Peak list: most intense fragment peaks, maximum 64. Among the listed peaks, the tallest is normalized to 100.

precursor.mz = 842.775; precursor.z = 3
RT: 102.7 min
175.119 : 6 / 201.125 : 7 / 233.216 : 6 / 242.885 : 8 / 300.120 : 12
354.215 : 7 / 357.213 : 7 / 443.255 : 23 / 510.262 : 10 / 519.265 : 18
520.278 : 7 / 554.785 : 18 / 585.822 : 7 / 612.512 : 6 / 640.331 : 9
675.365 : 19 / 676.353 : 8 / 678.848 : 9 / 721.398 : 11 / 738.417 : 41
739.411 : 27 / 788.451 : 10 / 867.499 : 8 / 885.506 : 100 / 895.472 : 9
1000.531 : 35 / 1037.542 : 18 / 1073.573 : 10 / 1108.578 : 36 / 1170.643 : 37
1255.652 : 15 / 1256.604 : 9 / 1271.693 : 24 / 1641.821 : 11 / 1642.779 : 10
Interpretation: NGPLKDIPSDAFTGLDPLGDKEVK - 90%
Share of listed intensity explained: 80%
Bonds covered: 9 of 23
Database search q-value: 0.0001
Species: Mus musculus
Measured neutral mass: 2525.303 Da
Residues whose order the peaks leave open: N1-I7, P8-D10, G14-L15, G19-K24
Matched peaks: 300.120 [internal PSD] | 357.213 [y3-H2O] | 443.255 [y8++] | 510.262 [b10-H2O++] | 519.265 [b10++] | 554.785 [b11++] | 585.822 [y11++] | 640.331 [internal PLGDKE] | 675.365 [y6] | 678.848 [b13++] | 721.398 [b7-NH3] | 738.417 [b7] | 788.451 [y7] | 867.499 [y8-H2O] | 885.506 [y8] | 1000.531 [y9] | 1037.542 [b10] | 1108.578 [b11] | 1170.643 [y11] | 1255.652 [b12] | 1271.693 [y12] | 1641.821 [b16]

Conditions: The sample was prepared from Mus musculus. The proteins were cleaved with trypsin. Mass spectrometer Orbitrap Exploris 480, fragmentation HCD.